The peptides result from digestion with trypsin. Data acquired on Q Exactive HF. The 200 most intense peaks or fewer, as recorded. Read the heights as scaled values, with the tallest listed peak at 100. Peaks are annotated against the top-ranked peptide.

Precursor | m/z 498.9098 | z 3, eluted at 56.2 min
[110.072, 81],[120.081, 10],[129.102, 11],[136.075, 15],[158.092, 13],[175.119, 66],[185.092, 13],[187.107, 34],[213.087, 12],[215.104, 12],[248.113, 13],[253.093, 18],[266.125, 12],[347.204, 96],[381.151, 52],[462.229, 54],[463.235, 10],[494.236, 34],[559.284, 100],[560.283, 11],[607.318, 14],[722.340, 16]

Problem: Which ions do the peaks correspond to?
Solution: 175.119 y1; 347.204 y3; 462.229 y4; 559.284 y5; 266.125 b3; 381.151 b4; 494.236 b5; 607.318 b6; 722.340 b7; 158.092 y1-NH3; 248.113 b3-H2O; 185.092 int(DP-CO); 187.107 int(DV-CO); 213.087 int(DP); 215.104 int(DV); 253.093 int(HD); 110.072 Imm-H; 463.235 y4+i; 560.283 y5+i

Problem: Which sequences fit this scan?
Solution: GAHDLLDVDPDATR - 99%

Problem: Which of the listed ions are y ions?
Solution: y1, y3, y4 and y5.

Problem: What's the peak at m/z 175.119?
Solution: m/z: 175.119 | Ion: y1 | Description: the last residue (R), charge 1+

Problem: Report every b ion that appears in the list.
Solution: b3, b4, b5, b6 and b7.